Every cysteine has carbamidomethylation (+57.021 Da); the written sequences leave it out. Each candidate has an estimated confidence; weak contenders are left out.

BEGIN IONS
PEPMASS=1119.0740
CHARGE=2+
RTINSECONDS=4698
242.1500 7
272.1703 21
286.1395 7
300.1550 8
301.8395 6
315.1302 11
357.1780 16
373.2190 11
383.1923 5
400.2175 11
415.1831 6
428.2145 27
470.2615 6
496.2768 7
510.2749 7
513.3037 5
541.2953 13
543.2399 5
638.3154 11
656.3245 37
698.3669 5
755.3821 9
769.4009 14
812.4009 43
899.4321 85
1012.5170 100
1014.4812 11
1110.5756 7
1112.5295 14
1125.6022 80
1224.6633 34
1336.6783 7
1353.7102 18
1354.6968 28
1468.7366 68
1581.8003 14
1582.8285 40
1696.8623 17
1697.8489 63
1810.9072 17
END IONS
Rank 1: AGLDALDIDEVILSGGTSHTPR [0.99]
Modifications: none | Elemental formula: C95H157N27O35 | Theoretical neutral mass: 2236.1335 Da | Matched intensity: 78% | Bond coverage: 17 of 21 | Species: Sordaria macrospora
Peak annotations: {"b3": 242.1500, "y2": 272.1703, "int(GLD)": 286.1395, "int(LDA)": 300.1550, "b4": 357.1780, "y3": 373.2190, "a5": 400.2175, "int(DALD)": 415.1831, "b5": 428.2145, "y4": 510.2749, "a6": 513.3037, "b6": 541.2953, "b7-H2O": 638.3154, "b7": 656.3245, "y6": 698.3669, "y7": 755.3821, "b8": 769.4009, "y8": 812.4009, "y9": 899.4321, "y10": 1012.5170, "precursor-NH3++": 1110.5756, "b11": 1112.5295, "y11": 1125.6022, "y12": 1224.6633, "y13-NH3": 1336.6783, "y13": 1353.7102, "y14": 1468.7366, "y15": 1581.8003, "y16": 1696.8623}

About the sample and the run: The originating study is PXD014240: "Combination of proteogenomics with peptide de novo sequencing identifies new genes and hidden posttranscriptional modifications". The sample material stems from Sordaria macrospora. Sample details: strain: R19027 (wild type); genotype: wild type; genome: PRJNA391581; material: mycelium; time: 7 days; medium: BMM liquid medium; method: trypsin digestion, pH 8. The proteins had been digested by trypsin.